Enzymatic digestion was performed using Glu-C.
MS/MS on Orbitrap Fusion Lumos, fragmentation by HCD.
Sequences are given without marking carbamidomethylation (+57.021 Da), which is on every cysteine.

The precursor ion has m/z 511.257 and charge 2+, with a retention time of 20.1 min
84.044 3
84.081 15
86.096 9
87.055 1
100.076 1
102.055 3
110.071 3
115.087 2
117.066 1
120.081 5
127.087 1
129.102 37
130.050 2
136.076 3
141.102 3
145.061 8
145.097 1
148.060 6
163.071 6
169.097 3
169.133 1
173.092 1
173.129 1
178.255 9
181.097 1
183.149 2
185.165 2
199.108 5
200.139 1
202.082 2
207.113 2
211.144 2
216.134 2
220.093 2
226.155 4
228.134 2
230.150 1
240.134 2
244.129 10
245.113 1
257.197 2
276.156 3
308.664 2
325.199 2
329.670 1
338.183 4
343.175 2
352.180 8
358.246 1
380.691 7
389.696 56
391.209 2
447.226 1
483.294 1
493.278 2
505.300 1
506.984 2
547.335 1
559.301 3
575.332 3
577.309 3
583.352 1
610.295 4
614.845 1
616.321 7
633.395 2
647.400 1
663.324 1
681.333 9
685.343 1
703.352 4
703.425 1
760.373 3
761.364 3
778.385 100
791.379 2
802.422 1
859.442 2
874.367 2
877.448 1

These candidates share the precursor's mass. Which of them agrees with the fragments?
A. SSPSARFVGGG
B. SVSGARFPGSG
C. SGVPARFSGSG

C. Count of matched b and y ions: 0 for A, 4 for B and 11 for C.

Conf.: near certain, 99%
Assignments: y2 163.071, y3 220.093, y6 610.295, y7 681.333, y8 778.385, y8++ 389.696, y9 877.448, b2 145.061, b3 244.129, b8 802.422, b9 859.442, y3-H2O 202.082, y7-H2O 663.324, y8-H2O 760.373, y8-NH3 761.364, y8-H2O++ 380.691, a2 117.066, a3 216.134, int PA-CO 141.102, int PA 169.097, int PAR 325.199, int RFS 391.209, int PARFS 559.301, int PARFSG 616.321, imm(F) 120.081